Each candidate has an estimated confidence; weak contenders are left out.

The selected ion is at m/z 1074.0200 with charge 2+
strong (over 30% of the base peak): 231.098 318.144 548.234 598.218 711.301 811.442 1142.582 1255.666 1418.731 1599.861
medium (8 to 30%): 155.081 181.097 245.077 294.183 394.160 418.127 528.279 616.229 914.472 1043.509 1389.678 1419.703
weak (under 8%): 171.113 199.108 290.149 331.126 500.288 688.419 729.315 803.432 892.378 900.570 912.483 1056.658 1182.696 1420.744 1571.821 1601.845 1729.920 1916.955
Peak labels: 231.098 = y2 | 394.160 = y3 | 548.234 = y5 | 914.472 = y8 | 1043.509 = y9 | 1142.582 = y10 | 1255.666 = y11 | 1418.731 = y12 | 1729.920 = y15 | 418.127 = b3 | 616.229 = b5 | 729.315 = b6 | 892.378 = b7 | 1389.678 = b11 | 1916.955 = b16 | 598.218 = b5-H2O | 711.301 = b6-H2O | 155.081 = PG internal | 171.113 = PT-CO internal | 181.097 = PT-H2O internal | 199.108 = PT internal | 245.077 = ED internal | 318.144 = PGY internal | 528.279 = PLPGY internal
Suggested sequence: [+42.0106]-MEDPTLYIVERPLPGYPD 99%
Elemental formula: C98H147N21O31S | Monoisotopic mass: 2146.0293 Da | Explained intensity: 72% | Cleavages seen: 11 of 17 | Protein match: Caveolae-associated protein 1 (CAVIN1, Q6NZI2) | Protein positions: 1-18 | Measured neutral mass: 2146.025 Da

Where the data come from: Sample: Homo sapiens. Fragmentation type: HCD.